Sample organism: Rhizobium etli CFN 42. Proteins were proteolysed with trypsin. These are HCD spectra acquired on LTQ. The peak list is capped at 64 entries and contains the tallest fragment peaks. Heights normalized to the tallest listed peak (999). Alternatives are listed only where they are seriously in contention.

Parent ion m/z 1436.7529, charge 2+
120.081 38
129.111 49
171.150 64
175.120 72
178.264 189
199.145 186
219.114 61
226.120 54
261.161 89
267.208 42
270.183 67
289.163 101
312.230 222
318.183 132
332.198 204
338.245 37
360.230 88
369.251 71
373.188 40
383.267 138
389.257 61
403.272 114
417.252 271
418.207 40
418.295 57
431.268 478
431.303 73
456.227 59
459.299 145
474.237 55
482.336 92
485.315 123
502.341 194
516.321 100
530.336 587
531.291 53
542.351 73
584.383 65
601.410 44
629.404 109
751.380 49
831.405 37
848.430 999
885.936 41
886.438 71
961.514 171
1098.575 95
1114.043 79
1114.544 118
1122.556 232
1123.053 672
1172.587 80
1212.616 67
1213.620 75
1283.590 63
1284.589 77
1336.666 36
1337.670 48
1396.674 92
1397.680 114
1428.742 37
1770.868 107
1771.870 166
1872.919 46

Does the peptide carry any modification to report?
Affirmative: carbamidomethylation on C14.

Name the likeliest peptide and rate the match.
VVLFAVPGAFTPTC(+57.02)SLNHLPGYLENR - 99%

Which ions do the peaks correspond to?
[(175.120, "y1"), (289.163, "y2"), (418.207, "y3"), (531.291, "y4"), (751.380, "y6"), (848.430, "y7"), (961.514, "y8"), (1098.575, "y9"), (1212.616, "y10"), (1770.868, "y15"), (885.936, "y15++"), (1122.556, "y20++"), (199.145, "b2"), (312.230, "b3"), (459.299, "b4"), (530.336, "b5"), (629.404, "b6"), (831.405, "y7-NH3"), (1114.043, "y20-NH3++"), (171.150, "a2"), (431.303, "a4"), (502.341, "a5"), (601.410, "a6"), (219.114, "int(FA)"), (226.120, "int(PGA)"), (261.161, "int(LF)"), (318.183, "int(FAV)"), (332.198, "int(LFA)"), (360.230, "int(VLF)"), (373.188, "int(PGAF)"), (431.268, "int(VLFA)"), (474.237, "int(PGAFT)"), (120.081, "immonium F"), (886.438, "y15++ iso1"), (1114.544, "y20-NH3++ iso1"), (1213.620, "y10 iso1"), (1771.870, "y15 iso1")]

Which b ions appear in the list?
b2, b3, b4, b5 and b6.

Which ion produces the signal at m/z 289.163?
The ion y2 accounts for m/z 289.163: the last 2 residues (NR), charge 1+.

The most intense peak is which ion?
Peak at m/z 848.430, assigned y7: the last 7 residues (PGYLENR), charge 1+.

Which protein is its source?
Glutathione-dependent peroxiredoxin (RHE_CH00968, Q2KBK7), residues 36 to 61.